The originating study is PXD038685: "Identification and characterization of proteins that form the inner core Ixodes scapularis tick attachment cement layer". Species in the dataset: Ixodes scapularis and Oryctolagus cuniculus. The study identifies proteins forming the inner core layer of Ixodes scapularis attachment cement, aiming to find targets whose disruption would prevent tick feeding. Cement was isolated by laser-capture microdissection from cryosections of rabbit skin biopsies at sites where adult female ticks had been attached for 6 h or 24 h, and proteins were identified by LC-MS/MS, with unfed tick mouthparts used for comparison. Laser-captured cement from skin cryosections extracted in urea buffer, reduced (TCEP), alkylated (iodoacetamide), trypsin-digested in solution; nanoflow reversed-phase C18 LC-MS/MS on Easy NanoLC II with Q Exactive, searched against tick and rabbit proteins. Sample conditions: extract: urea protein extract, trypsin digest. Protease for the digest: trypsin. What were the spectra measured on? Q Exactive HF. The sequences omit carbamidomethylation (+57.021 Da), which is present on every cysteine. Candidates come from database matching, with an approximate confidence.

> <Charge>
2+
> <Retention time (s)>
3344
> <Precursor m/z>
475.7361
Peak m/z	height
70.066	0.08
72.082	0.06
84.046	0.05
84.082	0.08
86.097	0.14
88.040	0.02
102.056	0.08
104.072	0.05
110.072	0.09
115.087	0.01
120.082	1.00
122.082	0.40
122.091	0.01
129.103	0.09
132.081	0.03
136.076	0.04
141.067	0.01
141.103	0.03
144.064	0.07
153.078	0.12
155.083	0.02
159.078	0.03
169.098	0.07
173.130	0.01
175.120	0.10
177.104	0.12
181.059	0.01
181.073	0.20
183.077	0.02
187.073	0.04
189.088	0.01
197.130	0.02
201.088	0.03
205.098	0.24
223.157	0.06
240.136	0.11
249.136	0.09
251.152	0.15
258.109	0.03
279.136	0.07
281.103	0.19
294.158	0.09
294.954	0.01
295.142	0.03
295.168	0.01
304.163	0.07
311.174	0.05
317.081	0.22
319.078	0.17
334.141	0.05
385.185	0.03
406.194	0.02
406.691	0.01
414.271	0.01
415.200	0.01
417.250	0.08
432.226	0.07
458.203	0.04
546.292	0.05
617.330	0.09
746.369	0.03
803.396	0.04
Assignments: {"175.120": "y1", "304.163": "y2", "417.250": "y3", "546.292": "y4", "617.330": "y5", "746.369": "y6", "803.396": "y7", "205.098": "b2", "334.141": "b3", "177.104": "a2", "258.109": "GEA internal", "84.046": "imm. E-18", "86.097": "imm. L/I", "102.056": "imm. E", "120.082": "imm. F"}
Ranked matches:
1. FGEAEIER: firm
Chemical formula: C41H63N11O15
Precursor error: +7.5 ppm
Intensity explained: 41%
Backbone bonds with an ion: 7 of 7
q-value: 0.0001